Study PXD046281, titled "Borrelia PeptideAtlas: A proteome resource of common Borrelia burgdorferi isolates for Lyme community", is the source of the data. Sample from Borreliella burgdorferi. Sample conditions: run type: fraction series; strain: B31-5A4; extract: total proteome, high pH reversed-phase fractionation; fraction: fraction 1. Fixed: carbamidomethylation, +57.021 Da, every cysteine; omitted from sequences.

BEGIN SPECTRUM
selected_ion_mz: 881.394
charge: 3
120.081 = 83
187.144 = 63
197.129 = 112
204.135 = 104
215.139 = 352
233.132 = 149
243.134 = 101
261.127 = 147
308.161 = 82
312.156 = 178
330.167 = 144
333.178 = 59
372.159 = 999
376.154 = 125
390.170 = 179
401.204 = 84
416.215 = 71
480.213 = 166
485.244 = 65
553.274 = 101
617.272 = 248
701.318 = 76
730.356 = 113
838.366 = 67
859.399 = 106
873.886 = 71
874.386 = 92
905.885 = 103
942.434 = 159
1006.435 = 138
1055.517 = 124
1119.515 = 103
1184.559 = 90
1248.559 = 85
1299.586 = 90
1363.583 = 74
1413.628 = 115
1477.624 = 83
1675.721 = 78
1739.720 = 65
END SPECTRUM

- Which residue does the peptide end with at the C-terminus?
  Lysine (K).

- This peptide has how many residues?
  The peptide is 22 residues long.

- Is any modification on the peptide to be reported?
  Yes. Mods: oxidation on M3, oxidation on M15 and oxidation on M19.

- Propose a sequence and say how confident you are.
  EIM[Oxidation]LDTLADFNDELM[Oxidation]ELHM[Oxidation]EGK (99%)

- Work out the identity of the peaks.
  [(204.135, "y2"), (333.178, "y3"), (480.213, "y4"), (617.272, "y5"), (730.356, "y6"), (859.399, "y7"), (1006.435, "y8"), (1119.515, "y9"), (1248.559, "y10"), (1363.583, "y11"), (1477.624, "y12"), (1739.720, "y14"), (905.885, "y15++"), (243.134, "b2"), (390.170, "b3"), (416.215, "y4-CH4SO"), (553.274, "y5-CH4SO"), (942.434, "y8-CH4SO"), (1055.517, "y9-CH4SO"), (1184.559, "y10-CH4SO"), (1299.586, "y11-CH4SO"), (1413.628, "y12-CH4SO"), (1675.721, "y14-CH4SO"), (873.886, "y15-CH4SO++"), (372.159, "b3-H2O"), (485.244, "b4-H2O"), (701.318, "b6-H2O"), (215.139, "a2"), (233.132, "internal-IM[Oxidation]-CO"), (261.127, "internal-IM[Oxidation]"), (312.156, "internal-LDT-H2O"), (330.167, "internal-LDT"), (376.154, "internal-M[Oxidation]LD"), (401.204, "internal-DTLA"), (120.081, "imm. F"), (874.386, "y15-CH4SO++ M+1")]

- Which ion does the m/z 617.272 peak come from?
  You are looking at y5 at m/z 617.272, which corresponds to the last 5 residues (HMEGK), charge 1+.

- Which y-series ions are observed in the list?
  y2, y3, y4, y5, y6, y7, y8, y9, y10, y11, y12, y14 and y15.

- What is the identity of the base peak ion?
  m/z 372.159 represents b3-H2O, namely the first 3 residues (EIM), charge 1+ after loss of water.

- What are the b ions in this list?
  b2 and b3.